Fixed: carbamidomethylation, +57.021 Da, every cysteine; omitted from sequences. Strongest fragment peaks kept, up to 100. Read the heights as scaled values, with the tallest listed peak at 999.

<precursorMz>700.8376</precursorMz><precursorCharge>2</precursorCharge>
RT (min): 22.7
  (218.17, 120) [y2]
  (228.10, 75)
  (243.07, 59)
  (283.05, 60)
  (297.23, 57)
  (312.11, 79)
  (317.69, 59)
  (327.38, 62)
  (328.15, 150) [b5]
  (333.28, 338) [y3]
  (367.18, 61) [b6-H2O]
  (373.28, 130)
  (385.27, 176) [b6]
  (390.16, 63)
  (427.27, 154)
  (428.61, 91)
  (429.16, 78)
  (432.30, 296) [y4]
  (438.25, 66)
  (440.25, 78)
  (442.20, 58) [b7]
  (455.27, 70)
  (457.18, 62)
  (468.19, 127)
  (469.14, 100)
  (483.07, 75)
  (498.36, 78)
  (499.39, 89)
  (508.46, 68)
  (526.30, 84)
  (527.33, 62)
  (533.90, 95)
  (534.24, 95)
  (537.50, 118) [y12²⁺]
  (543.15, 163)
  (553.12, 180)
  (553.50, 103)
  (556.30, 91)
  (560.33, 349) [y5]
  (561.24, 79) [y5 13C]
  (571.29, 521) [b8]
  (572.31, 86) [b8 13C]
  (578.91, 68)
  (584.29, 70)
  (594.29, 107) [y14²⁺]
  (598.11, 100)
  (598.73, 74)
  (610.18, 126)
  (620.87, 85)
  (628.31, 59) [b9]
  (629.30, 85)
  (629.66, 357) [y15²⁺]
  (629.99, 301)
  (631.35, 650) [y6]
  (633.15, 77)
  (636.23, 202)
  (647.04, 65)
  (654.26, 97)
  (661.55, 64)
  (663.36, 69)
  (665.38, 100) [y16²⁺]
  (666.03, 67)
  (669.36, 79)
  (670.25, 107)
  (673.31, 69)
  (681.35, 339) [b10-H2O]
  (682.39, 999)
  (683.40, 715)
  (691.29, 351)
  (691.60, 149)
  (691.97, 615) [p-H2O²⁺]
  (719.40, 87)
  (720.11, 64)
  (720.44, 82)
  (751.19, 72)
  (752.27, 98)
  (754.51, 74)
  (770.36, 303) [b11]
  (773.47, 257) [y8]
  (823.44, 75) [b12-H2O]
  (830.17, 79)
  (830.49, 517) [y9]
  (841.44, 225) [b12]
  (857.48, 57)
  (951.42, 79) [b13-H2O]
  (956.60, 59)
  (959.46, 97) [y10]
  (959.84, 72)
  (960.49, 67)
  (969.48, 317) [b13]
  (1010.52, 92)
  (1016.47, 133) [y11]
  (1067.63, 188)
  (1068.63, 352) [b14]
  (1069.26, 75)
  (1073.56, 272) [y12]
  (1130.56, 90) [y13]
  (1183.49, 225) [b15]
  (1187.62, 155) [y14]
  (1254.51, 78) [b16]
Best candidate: AAAGGGGEGAAAQVDAK
Reliability: 99%
Chemical formula: C56H93N19O23
Mass error: -6.1 ppm
Matched intensity: 50%
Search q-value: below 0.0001
Protein: Ribosome maturation protein SBDS (AB1Y20_008298, A0AB34IWC2)
Protein positions: 314-330
Stretches of unproven order: none

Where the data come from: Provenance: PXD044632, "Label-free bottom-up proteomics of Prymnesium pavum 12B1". This sample is of Prymnesium parvum origin. Recorded for this sample: strain: 12B1; material: lyophilized cell pellet; extract: tryptic peptides (urea/SDS lysate). Digestion enzyme: trypsin. Measured on Orbitrap Fusion (CID). MS2 resolution: low (0.5 m/z tolerance).